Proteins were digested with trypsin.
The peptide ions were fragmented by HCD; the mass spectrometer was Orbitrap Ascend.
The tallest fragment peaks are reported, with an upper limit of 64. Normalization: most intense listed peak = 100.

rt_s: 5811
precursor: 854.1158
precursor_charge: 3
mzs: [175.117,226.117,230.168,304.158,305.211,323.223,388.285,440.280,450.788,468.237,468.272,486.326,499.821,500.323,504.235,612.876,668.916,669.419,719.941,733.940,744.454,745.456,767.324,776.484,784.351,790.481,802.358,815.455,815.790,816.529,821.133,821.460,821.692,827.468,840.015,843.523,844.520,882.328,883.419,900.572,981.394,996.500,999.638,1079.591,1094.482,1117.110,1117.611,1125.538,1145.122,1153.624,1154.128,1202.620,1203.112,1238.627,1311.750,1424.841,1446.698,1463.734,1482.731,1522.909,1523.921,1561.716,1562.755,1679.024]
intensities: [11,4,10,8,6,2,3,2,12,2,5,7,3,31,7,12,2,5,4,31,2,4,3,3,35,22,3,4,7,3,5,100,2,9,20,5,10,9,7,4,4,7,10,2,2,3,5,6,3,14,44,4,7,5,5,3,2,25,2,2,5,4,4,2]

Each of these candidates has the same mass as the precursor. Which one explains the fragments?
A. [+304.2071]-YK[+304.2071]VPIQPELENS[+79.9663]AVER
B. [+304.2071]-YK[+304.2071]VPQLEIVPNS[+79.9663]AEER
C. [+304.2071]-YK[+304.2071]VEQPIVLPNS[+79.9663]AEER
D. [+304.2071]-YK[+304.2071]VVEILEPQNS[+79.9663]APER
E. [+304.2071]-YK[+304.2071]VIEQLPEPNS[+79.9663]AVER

Result: B, [+304.2071]-YK[+304.2071]VPQLEIVPNS[+79.9663]AEER.

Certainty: confident
Fragment assignments:
- y1, 175.117
- internal PQ, 226.117
- y2, 304.158
- whole tag, 305.211
- a1, 440.280
- b2++, 450.788
- b1, 468.272
- b3++, 500.323
- y4, 504.235
- b5++, 612.876
- b6++, 669.419
- b7++, 733.940
- y7-H3PO4, 784.351
- b8++, 790.481
- parent-H3PO4+++, 821.460
- b9++, 840.015
- y7, 882.328
- y8-H3PO4, 883.419
- b2, 900.572
- y8, 981.394
- y9-H3PO4, 996.500
- b3, 999.638
- y9, 1094.482
- y10-H3PO4, 1125.538
- y11-H3PO4, 1238.627
- y13-H3PO4, 1463.734
- y13, 1561.716
- b9, 1679.024